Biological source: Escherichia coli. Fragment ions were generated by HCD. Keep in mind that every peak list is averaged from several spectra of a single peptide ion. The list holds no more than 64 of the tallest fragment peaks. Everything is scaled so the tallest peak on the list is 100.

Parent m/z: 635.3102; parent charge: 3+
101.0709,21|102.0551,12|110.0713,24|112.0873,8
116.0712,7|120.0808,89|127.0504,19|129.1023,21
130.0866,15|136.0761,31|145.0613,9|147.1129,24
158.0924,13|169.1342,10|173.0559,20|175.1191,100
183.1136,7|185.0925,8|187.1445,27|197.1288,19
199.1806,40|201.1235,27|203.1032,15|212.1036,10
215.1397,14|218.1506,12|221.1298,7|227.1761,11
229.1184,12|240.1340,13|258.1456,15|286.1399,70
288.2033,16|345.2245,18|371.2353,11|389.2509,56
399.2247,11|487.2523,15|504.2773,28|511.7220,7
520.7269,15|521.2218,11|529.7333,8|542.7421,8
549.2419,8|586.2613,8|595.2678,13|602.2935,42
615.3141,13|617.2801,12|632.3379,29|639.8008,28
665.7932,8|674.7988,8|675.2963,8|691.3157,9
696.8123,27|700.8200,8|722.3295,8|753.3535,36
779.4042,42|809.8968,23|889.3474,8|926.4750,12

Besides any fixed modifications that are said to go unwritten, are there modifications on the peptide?
Yes - a sodium ion in place of a proton on D6.

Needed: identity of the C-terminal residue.
It is arginine (R).

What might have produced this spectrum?
1) GDIIIDGGNTFFQDTIR with a sodium ion in place of a proton (+21.982 Da) (unlocalised) [very strong]

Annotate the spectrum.
101.07 [immonium Q], 112.09 [immonium R-NH3], 120.08 [immonium F], 145.06 [a2], 158.09 [y1-NH3], 173.06 [b2], 175.12 [y1], 187.14 [TI-CO internal], 197.13 [TI-H2O internal], 199.18 [II-CO internal], 201.12 [DI-CO internal], 215.14 [TI internal], 227.18 [II internal], 229.12 [DI internal], 258.15 [a3], 286.14 [b3], 288.20 [y2], 371.24 [y3-H2O], 389.25 [y3], 399.22 [b4], 487.25 [y4-NH3], 504.28 [y4], 615.31 [y5-NH3], 632.34 [y5], 696.81 [y12++], 753.35 [y13++], 779.40 [y6], 809.90 [y14++], 926.48 [y7]

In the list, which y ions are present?
y1, y2, y3, y4, y5, y6, y7, y12, y13 and y14.